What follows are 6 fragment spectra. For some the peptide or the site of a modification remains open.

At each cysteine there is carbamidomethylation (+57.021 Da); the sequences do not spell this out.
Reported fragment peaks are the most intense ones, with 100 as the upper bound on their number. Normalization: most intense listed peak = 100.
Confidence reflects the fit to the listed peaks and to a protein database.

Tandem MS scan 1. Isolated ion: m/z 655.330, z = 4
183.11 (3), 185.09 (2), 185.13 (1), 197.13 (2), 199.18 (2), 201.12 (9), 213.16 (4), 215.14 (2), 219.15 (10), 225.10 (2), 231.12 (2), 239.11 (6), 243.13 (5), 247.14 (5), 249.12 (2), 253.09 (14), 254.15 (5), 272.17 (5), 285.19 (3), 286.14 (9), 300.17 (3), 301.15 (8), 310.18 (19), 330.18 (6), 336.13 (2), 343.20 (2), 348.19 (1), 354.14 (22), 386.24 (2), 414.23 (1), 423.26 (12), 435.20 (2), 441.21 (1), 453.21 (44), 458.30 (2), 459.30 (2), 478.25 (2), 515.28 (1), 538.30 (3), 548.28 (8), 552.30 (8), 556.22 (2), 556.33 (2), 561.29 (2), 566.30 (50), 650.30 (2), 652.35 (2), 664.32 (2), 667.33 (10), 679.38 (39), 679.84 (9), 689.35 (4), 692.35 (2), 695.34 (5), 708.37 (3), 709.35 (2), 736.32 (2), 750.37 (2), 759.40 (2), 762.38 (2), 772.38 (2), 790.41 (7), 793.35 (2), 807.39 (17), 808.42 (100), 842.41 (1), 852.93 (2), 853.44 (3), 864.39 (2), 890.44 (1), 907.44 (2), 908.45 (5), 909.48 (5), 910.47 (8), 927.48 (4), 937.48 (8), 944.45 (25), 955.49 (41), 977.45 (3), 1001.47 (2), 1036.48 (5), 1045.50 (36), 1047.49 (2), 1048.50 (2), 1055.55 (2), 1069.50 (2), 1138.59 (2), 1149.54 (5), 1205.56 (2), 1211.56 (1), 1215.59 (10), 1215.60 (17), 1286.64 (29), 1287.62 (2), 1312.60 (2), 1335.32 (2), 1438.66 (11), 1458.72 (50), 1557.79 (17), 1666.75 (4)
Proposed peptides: unidentified
Precursor neutral mass: 2617.291 Da

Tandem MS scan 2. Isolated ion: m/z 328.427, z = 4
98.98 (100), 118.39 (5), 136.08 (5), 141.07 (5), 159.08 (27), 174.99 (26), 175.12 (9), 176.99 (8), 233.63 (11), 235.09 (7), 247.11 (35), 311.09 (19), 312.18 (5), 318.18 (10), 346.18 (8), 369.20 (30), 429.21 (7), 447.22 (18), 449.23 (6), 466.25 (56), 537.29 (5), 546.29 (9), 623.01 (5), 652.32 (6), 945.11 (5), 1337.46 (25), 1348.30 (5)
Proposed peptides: unassigned
Precursor neutral mass: 1309.679 Da

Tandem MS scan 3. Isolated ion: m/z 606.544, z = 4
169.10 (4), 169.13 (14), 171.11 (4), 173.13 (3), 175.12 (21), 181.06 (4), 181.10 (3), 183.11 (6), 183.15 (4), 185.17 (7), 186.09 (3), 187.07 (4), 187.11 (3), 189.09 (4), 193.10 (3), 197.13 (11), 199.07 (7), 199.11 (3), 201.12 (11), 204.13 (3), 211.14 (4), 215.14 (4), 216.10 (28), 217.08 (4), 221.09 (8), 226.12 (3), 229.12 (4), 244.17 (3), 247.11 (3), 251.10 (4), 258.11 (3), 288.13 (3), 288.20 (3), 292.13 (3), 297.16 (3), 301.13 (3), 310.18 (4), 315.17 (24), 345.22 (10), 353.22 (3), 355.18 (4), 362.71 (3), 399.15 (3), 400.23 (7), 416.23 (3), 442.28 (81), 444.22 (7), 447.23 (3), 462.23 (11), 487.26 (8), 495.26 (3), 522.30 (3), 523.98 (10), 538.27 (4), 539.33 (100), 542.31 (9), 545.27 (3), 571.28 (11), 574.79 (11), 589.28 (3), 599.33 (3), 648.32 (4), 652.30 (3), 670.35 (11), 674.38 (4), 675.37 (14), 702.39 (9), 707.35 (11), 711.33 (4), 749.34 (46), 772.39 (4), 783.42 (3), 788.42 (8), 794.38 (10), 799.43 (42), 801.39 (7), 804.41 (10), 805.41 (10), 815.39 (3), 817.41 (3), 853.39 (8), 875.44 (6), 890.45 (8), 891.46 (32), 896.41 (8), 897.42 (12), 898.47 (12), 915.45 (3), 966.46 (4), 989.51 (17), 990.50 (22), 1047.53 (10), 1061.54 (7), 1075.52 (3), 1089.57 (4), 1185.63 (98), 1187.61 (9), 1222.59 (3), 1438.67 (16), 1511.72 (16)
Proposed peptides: not identified
Precursor neutral mass: 2422.147 Da

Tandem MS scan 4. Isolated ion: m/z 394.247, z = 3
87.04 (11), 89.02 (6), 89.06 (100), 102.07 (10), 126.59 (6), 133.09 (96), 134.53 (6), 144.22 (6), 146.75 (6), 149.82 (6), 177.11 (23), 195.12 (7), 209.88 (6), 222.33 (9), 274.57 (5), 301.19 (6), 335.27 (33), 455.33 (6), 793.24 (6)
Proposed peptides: unknown
Precursor neutral mass: 1179.719 Da

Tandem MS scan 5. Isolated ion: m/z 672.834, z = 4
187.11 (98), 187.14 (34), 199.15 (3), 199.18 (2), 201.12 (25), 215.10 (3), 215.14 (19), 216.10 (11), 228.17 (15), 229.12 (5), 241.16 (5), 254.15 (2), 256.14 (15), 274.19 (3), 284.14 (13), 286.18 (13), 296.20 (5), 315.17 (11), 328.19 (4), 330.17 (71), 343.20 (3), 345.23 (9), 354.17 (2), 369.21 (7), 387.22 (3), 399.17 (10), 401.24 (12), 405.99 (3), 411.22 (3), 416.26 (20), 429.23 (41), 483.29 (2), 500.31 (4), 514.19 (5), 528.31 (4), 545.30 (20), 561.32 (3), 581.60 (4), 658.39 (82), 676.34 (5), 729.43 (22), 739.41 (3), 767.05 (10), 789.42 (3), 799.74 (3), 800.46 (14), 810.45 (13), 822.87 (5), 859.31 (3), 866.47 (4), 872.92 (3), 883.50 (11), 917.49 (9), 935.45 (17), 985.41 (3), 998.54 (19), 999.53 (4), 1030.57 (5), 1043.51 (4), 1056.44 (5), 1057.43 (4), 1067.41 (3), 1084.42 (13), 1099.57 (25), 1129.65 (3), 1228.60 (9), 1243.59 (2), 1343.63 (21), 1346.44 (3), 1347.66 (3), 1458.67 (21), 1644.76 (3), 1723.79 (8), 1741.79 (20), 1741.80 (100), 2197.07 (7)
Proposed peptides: no reliable match
Precursor neutral mass: 2687.307 Da

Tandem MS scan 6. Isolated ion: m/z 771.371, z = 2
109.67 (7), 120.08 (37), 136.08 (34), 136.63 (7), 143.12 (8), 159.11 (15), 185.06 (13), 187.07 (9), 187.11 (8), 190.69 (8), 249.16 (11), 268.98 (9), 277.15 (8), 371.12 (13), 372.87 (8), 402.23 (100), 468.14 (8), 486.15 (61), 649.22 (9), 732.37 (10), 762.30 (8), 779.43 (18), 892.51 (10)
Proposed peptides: no reliable match
Precursor neutral mass: 1540.727 Da

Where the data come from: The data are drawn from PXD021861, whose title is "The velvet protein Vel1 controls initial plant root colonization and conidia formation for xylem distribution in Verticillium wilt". Organism of origin: Verticillium dahliae JR2. The peptides result from digestion with trypsin. Instrument used: Q Exactive HF. Peaks come from MaxQuant's processed lists, in which most multiply charged fragments are given as 1+.